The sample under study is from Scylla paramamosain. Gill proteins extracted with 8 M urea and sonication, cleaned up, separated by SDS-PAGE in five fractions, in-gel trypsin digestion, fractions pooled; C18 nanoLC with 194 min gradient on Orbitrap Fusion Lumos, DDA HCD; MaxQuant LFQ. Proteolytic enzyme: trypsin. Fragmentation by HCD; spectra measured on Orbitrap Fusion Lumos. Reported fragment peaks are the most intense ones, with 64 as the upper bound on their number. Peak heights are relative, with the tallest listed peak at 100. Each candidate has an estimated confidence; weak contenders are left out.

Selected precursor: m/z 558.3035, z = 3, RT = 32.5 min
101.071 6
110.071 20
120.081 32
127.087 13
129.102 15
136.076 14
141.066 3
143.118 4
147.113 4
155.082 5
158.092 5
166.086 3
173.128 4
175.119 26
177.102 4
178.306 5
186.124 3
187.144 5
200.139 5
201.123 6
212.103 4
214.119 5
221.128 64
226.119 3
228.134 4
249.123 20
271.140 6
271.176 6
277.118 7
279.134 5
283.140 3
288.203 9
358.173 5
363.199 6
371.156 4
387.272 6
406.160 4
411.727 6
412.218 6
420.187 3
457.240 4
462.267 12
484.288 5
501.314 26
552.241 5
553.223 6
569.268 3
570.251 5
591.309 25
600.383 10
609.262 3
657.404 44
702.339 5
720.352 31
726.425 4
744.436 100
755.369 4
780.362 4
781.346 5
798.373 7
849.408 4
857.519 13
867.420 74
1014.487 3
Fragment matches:
175.12  y1
288.20  y2
387.27  y3
501.31  y4
600.38  y5
657.40  y6
744.44  y7
857.52  y8
358.17  b7^2
158.09  y1-NH3
271.18  y2-NH3
484.29  y4-NH3
726.43  y7-H2O
283.14  b3-H2O
569.27  b5-H2O
570.25  b5-NH3
798.37  b8-H2O
101.07  a1
271.14  internal GVN
Best match: QATK(+43.01)DAGTISGVNVLR, 85%
Formula: C69H121N23O25
Theoretical neutral mass: 1671.8904 Da
Mass error: -1.0 ppm
Matched intensity: 38%
Residues whose order the peaks leave open: Q1-G7